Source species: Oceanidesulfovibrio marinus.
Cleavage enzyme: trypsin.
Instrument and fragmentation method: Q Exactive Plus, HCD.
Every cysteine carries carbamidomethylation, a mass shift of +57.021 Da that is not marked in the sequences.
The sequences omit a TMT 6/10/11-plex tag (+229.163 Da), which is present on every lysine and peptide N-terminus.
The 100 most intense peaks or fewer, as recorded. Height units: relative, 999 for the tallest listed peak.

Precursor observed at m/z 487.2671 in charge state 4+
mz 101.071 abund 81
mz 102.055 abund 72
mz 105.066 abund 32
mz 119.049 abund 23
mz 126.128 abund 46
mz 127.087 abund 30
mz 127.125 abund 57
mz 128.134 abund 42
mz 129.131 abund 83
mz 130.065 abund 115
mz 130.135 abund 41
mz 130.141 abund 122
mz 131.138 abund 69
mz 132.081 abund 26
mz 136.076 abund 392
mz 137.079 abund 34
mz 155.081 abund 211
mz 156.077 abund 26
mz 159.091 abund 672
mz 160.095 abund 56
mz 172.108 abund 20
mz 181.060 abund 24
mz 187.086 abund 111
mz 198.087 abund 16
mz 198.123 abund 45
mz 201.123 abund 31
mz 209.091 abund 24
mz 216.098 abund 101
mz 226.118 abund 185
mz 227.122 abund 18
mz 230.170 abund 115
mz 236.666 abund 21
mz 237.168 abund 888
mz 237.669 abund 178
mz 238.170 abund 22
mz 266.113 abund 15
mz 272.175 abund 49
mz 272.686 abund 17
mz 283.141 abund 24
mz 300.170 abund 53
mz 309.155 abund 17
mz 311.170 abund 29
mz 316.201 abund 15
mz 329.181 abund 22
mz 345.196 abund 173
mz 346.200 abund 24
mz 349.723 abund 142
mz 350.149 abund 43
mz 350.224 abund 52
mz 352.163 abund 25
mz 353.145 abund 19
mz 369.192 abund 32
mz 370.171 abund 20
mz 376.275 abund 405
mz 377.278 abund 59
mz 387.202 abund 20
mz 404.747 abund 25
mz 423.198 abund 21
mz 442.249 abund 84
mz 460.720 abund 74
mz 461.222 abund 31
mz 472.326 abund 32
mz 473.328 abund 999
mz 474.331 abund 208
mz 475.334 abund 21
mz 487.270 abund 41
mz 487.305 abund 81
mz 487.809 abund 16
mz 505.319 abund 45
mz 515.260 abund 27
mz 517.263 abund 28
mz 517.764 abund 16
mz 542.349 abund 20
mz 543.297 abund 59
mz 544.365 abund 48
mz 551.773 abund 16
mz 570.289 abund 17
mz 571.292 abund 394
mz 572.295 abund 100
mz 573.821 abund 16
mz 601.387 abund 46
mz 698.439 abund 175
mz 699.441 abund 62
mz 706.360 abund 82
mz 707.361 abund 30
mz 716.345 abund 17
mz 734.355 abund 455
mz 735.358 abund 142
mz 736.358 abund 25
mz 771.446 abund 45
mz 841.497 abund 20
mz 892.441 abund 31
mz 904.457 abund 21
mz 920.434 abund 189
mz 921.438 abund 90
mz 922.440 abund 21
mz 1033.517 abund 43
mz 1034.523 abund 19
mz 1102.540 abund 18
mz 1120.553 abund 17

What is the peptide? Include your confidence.
DPEYWLSQPGAPK (99%)

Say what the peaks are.
ion	m/z
Q immonium	101.071
E immonium	102.055
reporter	126.128
PG-CO internal	127.087
reporter	127.125
reporter	128.134
reporter	129.131
reporter	130.135
reporter	130.141
reporter	131.138
Y immonium	136.076
Y immonium isotope	137.079
PG internal	155.081
W immonium	159.091
W immonium isotope	160.095
SQ-H2O internal	198.087
QP-CO internal	198.123
LS internal	201.123
SQ internal	216.098
QP internal	226.118
QP internal isotope	227.122
intact tag	230.170
y2 2+	237.168
y2 2+ isotope	237.669
y2 2+ 2nd isotope	238.170
WL-CO internal	272.175
y3 2+	272.686
QPG internal	283.141
WL internal	300.170
LSQ-H2O internal	311.170
LSQ internal	329.181
b1	345.196
b1 isotope	346.200
y5 2+	349.723
YW internal	350.149
y5 2+ isotope	350.224
WLS-H2O internal	369.192
SQPG internal	370.171
y1	376.275
y1 isotope	377.278
WLS internal	387.202
b2	442.249
y2	473.328
y2 isotope	474.331
y2 2nd isotope	475.334
WLSQ internal	515.260
a3	543.297
y3	544.365
b3	571.292
b3 isotope	572.295
y4	601.387
y5	698.439
y5 isotope	699.441
a4	706.360
a4 isotope	707.361
b4-H2O	716.345
b4	734.355
b4 isotope	735.358
b4 2nd isotope	736.358
a5	892.441
b5	920.434
b5 isotope	921.438
b5 2nd isotope	922.440
b6	1033.517
b6 isotope	1034.523
b7-H2O	1102.540
b7	1120.553

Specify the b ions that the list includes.
b1, b2, b3, b4, b5, b6 and b7.

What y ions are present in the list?
y1, y2, y3, y4 and y5.

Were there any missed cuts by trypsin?
None.